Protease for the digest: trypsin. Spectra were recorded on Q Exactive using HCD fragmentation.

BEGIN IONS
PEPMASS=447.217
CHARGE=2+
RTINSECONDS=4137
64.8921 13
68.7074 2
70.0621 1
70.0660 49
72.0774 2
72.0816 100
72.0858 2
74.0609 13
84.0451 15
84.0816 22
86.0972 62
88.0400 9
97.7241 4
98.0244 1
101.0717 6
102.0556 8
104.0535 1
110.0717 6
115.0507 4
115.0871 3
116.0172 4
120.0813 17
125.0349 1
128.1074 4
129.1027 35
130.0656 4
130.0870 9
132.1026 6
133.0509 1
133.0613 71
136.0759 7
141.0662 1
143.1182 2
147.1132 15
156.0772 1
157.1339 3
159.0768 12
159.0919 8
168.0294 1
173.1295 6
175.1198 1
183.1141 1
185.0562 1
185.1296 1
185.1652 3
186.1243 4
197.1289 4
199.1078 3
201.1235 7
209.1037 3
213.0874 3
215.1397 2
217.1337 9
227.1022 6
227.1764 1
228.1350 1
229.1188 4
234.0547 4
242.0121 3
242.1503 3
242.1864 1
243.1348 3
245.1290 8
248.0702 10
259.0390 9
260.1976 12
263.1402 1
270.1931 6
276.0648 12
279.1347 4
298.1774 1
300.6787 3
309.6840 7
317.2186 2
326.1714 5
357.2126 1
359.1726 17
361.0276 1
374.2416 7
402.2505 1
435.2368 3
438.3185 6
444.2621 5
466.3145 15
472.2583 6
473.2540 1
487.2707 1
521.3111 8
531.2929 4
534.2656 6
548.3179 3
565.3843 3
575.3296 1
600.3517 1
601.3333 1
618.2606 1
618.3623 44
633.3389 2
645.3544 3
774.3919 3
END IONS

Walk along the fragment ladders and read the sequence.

Precursor m/z 447.217 at 2+ works out to 892.419 Da neutral mass.

y series, reading in from the C-terminus, initial value water plus a proton (19.018):
y1 147.1132: +128.0954 = K
y2 260.1976: +113.0844 = L/I
y3 374.2416: +114.0440 = N
y4 521.3111: +147.0695 = F
y5 618.3623: +97.0512 = P
From the last y ion up to MH+: 275.06 = tentatively C(+57.02) + D, order unknown

Putting the steps together: {275.06}PFNLK. This is not a full sequence. Each L may be isoleucine.

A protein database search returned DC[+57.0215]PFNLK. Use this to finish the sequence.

275.06 Da is DC[+57.0215], whose residues add up to 275.058.
Its calculated mass is 892.411 Da, and the precursor gives 892.419.

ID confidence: very high
Assignments: 147.11 y1, 260.20 y2, 374.24 y3, 521.31 y4, 618.36 y5, 309.68 y5^2, 276.06 b2, 129.10 y1-H2O, 130.09 y1-NH3, 242.19 y2-H2O, 357.21 y3-NH3, 601.33 y5-NH3, 88.04 a1, 248.07 a2, 359.17 int(PFN), 472.26 int(PFNL), 70.07 imm(P), 84.08 imm(K-NH3), 86.10 imm(L/I), 120.08 imm(F)